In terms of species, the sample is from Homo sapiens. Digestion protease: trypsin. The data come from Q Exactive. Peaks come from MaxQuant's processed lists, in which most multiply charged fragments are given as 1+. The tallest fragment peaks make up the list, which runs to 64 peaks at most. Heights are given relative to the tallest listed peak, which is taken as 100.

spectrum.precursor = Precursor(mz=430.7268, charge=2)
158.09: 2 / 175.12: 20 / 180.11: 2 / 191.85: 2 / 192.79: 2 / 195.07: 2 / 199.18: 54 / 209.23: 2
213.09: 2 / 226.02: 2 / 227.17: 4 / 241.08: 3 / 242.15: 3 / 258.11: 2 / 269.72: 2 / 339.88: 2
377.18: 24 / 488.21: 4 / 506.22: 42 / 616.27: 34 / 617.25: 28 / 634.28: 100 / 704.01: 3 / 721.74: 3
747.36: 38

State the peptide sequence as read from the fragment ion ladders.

The 2+ precursor at m/z 430.7268 corresponds to a neutral mass of 859.439 Da.

Reading from the C-terminal end, the y series starts at water plus a proton (19.018):
y1 175.12: +156.10 = R
y3 377.18: +202.06 = tentatively A + M, or C + V, or D + S, order unknown
y4 506.22: +129.04 = E
y5 634.28: +128.06 = Q
y6 747.36: +113.08 = L/I
Taking the last y ion from MH+ leaves 113.09 = L/I

These steps get as far as LLQE[gap 202.06]R, leaving the gaps open. I and L are not distinguished.

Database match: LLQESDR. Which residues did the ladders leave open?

202.06: SD, 202.059 by calculation
Whole peptide: calculated 859.440 Da, measured 859.439.

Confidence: almost certain
Peak assignments: y1 at 175.12 | y3 at 377.18 | y4 at 506.22 | y5 at 634.28 | y6 at 747.36 | b2 at 227.17 | y1-NH3 at 158.09 | y4-H2O at 488.21 | y5-H2O at 616.27 | y5-NH3 at 617.25 | a2 at 199.18 | int. LQ at 242.15 | int. QE at 258.11